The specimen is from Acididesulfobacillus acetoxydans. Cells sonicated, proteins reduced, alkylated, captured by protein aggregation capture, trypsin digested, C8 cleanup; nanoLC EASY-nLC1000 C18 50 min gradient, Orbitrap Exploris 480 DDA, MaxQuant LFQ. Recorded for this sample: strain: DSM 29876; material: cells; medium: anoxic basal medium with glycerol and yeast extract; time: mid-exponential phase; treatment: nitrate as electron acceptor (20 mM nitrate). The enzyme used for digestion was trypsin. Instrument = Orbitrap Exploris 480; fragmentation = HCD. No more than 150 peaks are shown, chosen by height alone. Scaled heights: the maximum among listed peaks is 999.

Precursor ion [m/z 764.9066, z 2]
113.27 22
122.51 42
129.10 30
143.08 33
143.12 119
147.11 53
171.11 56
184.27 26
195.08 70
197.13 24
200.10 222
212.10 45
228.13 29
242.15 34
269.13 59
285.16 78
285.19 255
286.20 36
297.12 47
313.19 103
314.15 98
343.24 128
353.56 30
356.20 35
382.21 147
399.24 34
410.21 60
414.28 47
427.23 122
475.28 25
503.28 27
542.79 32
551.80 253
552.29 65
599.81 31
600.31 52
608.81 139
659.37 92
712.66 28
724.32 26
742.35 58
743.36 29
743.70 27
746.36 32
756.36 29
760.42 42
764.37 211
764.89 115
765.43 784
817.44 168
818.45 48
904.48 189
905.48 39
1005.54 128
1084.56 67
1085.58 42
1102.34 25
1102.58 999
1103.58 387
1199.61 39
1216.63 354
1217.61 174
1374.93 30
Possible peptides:
1. AAGINPTSGTGTSAPVK - 0.99
Monoisotopic mass: 1527.7893 Da
Error: +6.1 ppm
Matched intensity: 68%
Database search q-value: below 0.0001
Fragment ions: 129.10 is y1-H2O, 143.08 is b2, 143.12 is internal GI-CO, 147.11 is y1, 171.11 is internal GI, 200.10 is b3, 212.10 is internal NP, 242.15 is internal AGI, 285.16 is internal GIN, 285.19 is a4, 286.20 is a4 isotope, 313.19 is b4, 343.24 is y3, 356.20 is internal AGIN, 382.21 is internal GINP, 399.24 is a5, 410.21 is b5-NH3, 414.28 is y4, 427.23 is b5, 542.79 is y12-H2O^2+, 551.80 is y12^2+, 599.81 is y13-H2O^2+, 600.31 is y13-NH3^2+, 608.81 is y13^2+, 659.37 is y7, 760.42 is y8, 817.44 is y9, 818.45 is y9 isotope, 904.48 is y10, 905.48 is y10 isotope, 1005.54 is y11, 1084.56 is y12-H2O, 1102.58 is y12, 1103.58 is y12 isotope, 1199.61 is y13-NH3, 1216.63 is y13